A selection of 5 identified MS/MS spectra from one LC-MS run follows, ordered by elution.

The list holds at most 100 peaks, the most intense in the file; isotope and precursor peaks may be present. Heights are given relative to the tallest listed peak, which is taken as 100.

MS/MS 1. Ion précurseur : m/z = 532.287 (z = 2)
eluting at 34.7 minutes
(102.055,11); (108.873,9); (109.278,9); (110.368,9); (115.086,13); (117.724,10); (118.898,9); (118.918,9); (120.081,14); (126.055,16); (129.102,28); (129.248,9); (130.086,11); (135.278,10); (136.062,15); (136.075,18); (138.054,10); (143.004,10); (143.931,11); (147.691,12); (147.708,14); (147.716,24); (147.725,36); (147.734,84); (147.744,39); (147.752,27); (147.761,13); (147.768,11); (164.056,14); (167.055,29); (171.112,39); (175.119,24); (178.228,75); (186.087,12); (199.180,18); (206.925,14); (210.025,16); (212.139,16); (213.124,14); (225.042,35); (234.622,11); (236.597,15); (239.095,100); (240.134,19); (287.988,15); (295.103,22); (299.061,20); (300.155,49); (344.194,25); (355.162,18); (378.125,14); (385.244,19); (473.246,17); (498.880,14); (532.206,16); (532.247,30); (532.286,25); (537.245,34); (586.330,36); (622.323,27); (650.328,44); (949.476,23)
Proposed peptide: LGEIINTM[+15.9949]R at M+1 [99%]
Molecular formula: C44H79N13O15S
Ion assignments:
ion	m/z
Imm-E	102.06
b2	171.11
y1	175.12
b3	300.16
y4-CH4SO	473.25
y4	537.25
y5-CH4SO	586.33
y5	650.33
y8	949.48

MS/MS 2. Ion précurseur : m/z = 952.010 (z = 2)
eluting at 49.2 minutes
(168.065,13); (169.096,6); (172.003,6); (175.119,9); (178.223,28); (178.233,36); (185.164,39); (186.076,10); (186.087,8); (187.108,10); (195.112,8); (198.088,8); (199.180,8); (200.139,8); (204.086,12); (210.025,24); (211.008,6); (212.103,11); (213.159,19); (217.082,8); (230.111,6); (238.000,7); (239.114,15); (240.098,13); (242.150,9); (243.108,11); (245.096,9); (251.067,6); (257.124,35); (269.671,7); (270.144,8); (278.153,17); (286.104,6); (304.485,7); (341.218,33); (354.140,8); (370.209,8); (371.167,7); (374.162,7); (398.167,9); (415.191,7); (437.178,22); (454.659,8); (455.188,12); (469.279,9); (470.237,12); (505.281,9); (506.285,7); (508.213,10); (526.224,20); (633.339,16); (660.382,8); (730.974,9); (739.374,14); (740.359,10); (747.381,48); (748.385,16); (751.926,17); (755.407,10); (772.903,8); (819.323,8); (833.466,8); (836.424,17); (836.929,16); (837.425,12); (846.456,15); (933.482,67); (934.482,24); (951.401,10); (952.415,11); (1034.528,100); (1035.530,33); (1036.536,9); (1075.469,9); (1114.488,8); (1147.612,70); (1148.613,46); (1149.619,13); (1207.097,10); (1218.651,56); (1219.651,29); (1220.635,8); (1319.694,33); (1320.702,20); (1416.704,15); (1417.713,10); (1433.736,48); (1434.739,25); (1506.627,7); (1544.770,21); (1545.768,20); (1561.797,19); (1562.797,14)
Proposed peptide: VIQQNTALTSVNQNLMK at M+1 [99%]
Molecular formula: C80H140N24O27S
Ion assignments:
ion	m/z
int. SV-H2O	169.10
a2	185.16
int. SV	187.11
b2	213.16
int. IQ	242.15
int. QN	243.11
int. QQ	257.12
y2	278.15
b3	341.22
int. IQQ	370.21
int. QQN	371.17
int. QNTA	415.19
b4	469.28
int. NQNL	470.24
y4	505.28
y4 M+1	506.29
y5	633.34
y6	747.38
y6 M+1	748.39
b7	755.41
y15-H2O++	836.42
y15-H2O++ M+1	836.93
y15-H2O++ M+2	837.43
y7	846.46
y8	933.48
y8 M+1	934.48
y9	1034.53
y9 M+1	1035.53
y9 M+2	1036.54
y10	1147.61
y10 M+1	1148.61
y10 M+2	1149.62
y11	1218.65
y11 M+1	1219.65
y12	1319.69
y12 M+1	1320.70
y13-NH3	1416.70
y13-NH3 M+1	1417.71
y13	1433.74
y13 M+1	1434.74
y14-NH3	1544.77
y14-NH3 M+1	1545.77
y14	1561.80
y14 M+1	1562.80

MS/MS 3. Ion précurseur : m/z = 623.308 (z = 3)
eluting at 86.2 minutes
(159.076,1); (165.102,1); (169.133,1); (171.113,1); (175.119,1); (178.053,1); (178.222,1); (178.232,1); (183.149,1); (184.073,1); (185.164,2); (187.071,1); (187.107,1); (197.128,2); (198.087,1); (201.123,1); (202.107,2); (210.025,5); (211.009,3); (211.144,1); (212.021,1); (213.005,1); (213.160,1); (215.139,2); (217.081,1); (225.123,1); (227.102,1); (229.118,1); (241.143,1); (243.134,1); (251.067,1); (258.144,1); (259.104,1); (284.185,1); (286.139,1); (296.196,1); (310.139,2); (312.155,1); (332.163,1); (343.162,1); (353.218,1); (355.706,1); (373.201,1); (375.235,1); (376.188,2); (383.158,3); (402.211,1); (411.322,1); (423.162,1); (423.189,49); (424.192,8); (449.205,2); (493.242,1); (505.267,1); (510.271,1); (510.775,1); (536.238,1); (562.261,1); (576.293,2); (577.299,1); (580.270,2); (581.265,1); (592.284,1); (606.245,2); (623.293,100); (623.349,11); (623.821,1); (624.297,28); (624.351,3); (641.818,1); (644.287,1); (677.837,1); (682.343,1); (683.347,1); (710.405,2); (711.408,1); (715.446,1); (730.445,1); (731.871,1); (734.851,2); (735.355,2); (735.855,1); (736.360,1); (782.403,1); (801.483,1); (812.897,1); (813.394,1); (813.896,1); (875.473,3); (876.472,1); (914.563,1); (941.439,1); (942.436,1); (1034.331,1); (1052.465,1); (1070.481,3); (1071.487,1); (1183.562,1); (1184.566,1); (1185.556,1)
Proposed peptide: ELGVDAVIEC[+57.0215]VYDKEK at M+1 [85%]
Molecular formula: C81H131N19O29S
Ion assignments:
ion	m/z
a2	215.14
b2-H2O	225.12
b2	243.13
y2-H2O	258.14
y9++	592.28
y10++	641.82
y5	682.34
y5 M+1	683.35
y12++	734.85
y12++ M+1	735.36
y12++ M+2	735.86
y12++ M+3	736.36
y14++	812.90
y14++ M+1	813.39
y14++ M+2	813.90
y7	941.44
y7 M+1	942.44
y8-H2O	1052.47
y8	1070.48
y8 M+1	1071.49
y9	1183.56
y9 M+1	1184.57

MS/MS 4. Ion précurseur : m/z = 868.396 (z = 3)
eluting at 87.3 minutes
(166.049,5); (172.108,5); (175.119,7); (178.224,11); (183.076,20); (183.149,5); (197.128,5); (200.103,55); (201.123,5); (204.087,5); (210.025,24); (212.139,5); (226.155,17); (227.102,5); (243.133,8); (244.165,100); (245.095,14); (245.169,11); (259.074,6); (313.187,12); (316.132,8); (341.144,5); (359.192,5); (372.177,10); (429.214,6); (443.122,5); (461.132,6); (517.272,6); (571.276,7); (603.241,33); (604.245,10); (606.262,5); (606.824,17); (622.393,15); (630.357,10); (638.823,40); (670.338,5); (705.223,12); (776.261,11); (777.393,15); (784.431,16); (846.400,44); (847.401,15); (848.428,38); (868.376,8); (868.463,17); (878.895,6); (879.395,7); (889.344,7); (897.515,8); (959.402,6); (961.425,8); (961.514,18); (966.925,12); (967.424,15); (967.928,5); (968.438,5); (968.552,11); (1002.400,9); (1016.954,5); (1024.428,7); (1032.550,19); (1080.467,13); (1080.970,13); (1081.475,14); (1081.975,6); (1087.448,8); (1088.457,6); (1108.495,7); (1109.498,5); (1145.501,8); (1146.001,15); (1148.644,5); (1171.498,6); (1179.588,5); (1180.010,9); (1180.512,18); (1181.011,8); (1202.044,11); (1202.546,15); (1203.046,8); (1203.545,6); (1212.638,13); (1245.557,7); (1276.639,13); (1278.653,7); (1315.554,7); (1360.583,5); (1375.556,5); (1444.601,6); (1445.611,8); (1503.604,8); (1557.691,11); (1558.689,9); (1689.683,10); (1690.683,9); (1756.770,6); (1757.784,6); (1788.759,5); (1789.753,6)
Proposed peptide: AQLEEVWEKEDHFDPENFDPK at M+1 [99%]
Molecular formula: C117H164N28O40; Protein match: EF-hand domain-containing protein (A0A8W8N8A7); Protein positions: 213-233
Ion assignments:
ion	m/z
a2	172.11
b2-NH3	183.08
b2	200.10
y2-H2O	226.16
y2	244.17
y2 M+1	245.17
b3	313.19
int. PEN	341.14
y3	359.19
int. LEE	372.18
b5	571.28
int. PENFD	603.24
int. PENFD M+1	604.25
b6	670.34
y7	846.40
y7 M+1	847.40
b14++	878.90
b14++ M+1	879.40
y8	961.43
y15++	966.93
y15++ M+1	967.42
y15++ M+2	967.93
y9	1108.50
y9 M+1	1109.50
y18++	1145.50
y18++ M+1	1146.00
b19-NH3++	1171.50
b19++	1180.01
b19++ M+1	1180.51
b19++ M+2	1181.01
y19++	1202.04
y19++ M+1	1202.55
y19++ M+2	1203.05
y19++ M+3	1203.55
y10	1245.56
y11	1360.58
b14	1756.77
b14 M+1	1757.78

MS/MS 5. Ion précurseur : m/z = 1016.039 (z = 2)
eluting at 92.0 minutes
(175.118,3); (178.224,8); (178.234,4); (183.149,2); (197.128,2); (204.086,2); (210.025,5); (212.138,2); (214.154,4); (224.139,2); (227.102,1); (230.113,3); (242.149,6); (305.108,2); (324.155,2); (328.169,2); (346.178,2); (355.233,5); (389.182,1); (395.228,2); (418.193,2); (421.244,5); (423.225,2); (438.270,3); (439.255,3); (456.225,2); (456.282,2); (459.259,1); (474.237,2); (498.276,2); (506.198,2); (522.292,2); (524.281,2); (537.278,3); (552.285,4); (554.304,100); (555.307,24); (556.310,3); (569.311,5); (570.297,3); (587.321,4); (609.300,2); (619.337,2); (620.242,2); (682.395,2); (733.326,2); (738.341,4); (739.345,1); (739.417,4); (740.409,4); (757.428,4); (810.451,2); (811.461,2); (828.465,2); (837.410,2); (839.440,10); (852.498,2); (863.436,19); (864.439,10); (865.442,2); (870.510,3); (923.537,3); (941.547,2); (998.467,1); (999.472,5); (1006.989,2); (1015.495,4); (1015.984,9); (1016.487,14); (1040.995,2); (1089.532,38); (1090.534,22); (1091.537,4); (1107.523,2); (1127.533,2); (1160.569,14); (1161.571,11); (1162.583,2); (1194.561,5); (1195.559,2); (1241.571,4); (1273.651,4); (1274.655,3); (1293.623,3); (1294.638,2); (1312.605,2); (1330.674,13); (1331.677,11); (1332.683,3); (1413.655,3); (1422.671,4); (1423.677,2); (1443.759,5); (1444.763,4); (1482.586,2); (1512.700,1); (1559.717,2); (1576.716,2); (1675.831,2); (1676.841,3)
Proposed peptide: QLITMLGLAPEPPDPPAGGR at M+1 [99%]
Molecular formula: C90H148N24O27S
Ion assignments:
ion	m/z
y1	175.12
a2	214.15
b2-H2O	224.14
int. PE	227.10
b2	242.15
int. PEP	324.16
int. ITM-H2O	328.17
int. ITM	346.18
b3	355.23
b4-H2O	438.27
b4-NH3	439.26
b4	456.28
y6-NH3	537.28
y6	554.30
y6 M+1	555.31
y6 M+2	556.31
b5-H2O	569.31
b5-NH3	570.30
b5	587.32
b6-H2O	682.40
b7-H2O	739.42
b7	757.43
b8-H2O	852.50
y9	863.44
y9 M+1	864.44
y9 M+2	865.44
b8	870.51
b9-H2O	923.54
b9	941.55
y11	1089.53
y11 M+1	1090.53
y11 M+2	1091.54
y12	1160.57
y12 M+1	1161.57
y12 M+2	1162.58
y13	1273.65
y13 M+1	1274.66
y14	1330.67
y14 M+1	1331.68
y14 M+2	1332.68
y15	1443.76
y15 M+1	1444.76
y17	1675.83
y17 M+1	1676.84

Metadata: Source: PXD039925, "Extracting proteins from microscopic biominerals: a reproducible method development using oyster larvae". Source organism: Magallana hongkongensis. For digestion, trypsin was used. Note that the data were acquired on Orbitrap Fusion Lumos with HCD fragmentation.